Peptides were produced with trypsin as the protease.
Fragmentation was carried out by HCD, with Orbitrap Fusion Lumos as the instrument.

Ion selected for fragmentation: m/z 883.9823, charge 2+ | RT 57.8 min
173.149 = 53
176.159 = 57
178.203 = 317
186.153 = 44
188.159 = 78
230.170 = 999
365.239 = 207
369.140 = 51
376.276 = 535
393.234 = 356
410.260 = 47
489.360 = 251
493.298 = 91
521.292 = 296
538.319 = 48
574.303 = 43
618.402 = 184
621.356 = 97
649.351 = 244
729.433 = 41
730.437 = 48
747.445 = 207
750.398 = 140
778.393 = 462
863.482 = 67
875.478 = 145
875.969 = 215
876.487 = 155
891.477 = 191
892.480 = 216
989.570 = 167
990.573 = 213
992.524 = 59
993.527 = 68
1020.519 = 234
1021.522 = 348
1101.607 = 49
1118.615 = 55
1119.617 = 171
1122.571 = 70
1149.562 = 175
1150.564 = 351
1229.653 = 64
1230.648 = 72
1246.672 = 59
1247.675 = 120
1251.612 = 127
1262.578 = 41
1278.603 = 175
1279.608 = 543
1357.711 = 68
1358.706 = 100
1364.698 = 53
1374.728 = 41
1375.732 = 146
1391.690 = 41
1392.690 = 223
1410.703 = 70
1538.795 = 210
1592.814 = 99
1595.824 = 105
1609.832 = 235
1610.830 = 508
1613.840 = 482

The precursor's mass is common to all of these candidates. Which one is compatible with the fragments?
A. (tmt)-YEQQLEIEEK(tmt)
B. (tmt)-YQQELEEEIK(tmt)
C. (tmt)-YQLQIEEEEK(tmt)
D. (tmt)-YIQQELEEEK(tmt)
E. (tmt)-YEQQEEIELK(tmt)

B, that is, (tmt)-YQQELEEEIK(tmt). b and y ion matches: 10 for A, 18 for B, 6 for C, 6 for D and 10 for E.

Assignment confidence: very high, 99%
What each peak is: 230.17 tag ion | 365.24 a1+ | 376.28 y1+ | 393.23 b1+ | 489.36 y2+ | 493.30 a2+ | 521.29 b2+ | 618.40 y3+ | 621.36 a3+ | 649.35 b3+ | 729.43 y4-H2O+ | 747.45 y4+ | 750.40 a4+ | 778.39 b4+ | 863.48 a5+ | 876.49 y5+ | 891.48 b5+ | 892.48 b5+ iso1 | 989.57 y6+ | 992.52 a6+ | 993.53 a6+ iso1 | 1020.52 b6+ | 1118.62 y7+ | 1149.56 b7+ | 1229.65 y8-NH3+ | 1230.65 y8-NH3+ iso1 | 1246.67 y8+ | 1278.60 b8+ | 1357.71 y9-NH3+ | 1358.71 y9-NH3+ iso1 | 1374.73 y9+ | 1391.69 b9+